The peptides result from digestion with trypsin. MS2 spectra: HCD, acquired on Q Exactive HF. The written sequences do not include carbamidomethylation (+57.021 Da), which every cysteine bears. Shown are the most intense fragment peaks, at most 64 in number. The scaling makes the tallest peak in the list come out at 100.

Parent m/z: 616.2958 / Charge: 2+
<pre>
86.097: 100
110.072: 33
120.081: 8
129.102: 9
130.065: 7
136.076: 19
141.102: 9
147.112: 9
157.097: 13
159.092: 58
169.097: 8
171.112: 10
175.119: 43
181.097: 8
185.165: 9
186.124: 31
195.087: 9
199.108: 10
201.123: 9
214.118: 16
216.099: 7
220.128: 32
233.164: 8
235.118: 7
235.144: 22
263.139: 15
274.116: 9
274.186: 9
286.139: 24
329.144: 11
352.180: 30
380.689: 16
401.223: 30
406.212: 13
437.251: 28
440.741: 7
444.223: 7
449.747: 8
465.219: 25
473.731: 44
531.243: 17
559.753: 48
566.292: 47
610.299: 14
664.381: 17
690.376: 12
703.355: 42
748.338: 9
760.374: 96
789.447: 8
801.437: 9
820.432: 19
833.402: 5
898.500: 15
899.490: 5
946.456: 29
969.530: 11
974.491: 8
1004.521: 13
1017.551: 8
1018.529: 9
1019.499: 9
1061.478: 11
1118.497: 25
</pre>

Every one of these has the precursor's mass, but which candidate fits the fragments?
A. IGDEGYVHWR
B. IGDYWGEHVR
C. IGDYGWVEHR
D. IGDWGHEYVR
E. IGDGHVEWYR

Option D. The number of matched b and y ions is 9 for A, 10 for B, 9 for C, 16 for D and 9 for E.

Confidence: confident, 99%
Fragment annotation: 175.119 is y1; 274.186 is y2; 437.251 is y3; 566.292 is y4; 703.355 is y5; 352.180 is y5++; 760.374 is y6; 380.689 is y6++; 946.456 is y7; 473.731 is y7++; 1061.478 is y8; 531.243 is y8++; 1118.497 is y9; 559.753 is y9++; 171.112 is b2; 286.139 is b3; 465.219 is y7-NH3++; 195.087 is int GH; 235.144 is int YV-CO; 263.139 is int YV; 86.097 is imm. L/I; 110.072 is imm. H; 136.076 is imm. Y; 159.092 is imm. W